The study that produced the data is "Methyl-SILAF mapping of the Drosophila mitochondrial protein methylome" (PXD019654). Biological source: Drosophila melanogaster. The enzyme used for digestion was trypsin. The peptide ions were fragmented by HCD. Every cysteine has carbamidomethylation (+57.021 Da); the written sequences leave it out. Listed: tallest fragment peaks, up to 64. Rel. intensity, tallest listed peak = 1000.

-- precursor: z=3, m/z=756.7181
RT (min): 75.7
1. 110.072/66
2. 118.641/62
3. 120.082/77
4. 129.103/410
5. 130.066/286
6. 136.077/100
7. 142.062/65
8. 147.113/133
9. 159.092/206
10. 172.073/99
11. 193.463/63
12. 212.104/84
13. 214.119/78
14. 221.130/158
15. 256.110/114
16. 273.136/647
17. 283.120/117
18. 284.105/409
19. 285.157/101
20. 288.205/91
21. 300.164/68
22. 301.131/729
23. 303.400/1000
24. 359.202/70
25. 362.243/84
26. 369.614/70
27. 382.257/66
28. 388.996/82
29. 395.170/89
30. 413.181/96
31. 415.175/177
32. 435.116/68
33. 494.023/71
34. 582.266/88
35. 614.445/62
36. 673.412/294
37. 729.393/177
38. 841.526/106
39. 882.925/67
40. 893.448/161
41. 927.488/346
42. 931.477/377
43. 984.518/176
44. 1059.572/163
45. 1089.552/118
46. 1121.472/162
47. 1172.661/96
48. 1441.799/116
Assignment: NWNPNSNPATIKPDVEESKK
Probability: 90%
Modifications: none
Explained intensity: 51%
Precursor neutral mass: 2267.132 Da
Order not fixed by the main ion series: N1-W2, P4-N7, P8-T10, P13-E17, S18-K19
Fragment annotation: 301.131 is b2, 273.136 is a2, 129.103 is y1-H2O, 284.105 is b2-NH3, 931.477 is y8, 927.488 is y17++, 159.092 is immonium W, 415.175 is b3, 984.518 is y18++, 1059.572 is y9, 147.113 is y1, 283.120 is b2-H2O, 1441.799 is y13, 1172.661 is y10, 413.181 is internal-NPNS, 362.243 is y3, 212.104 is internal-NP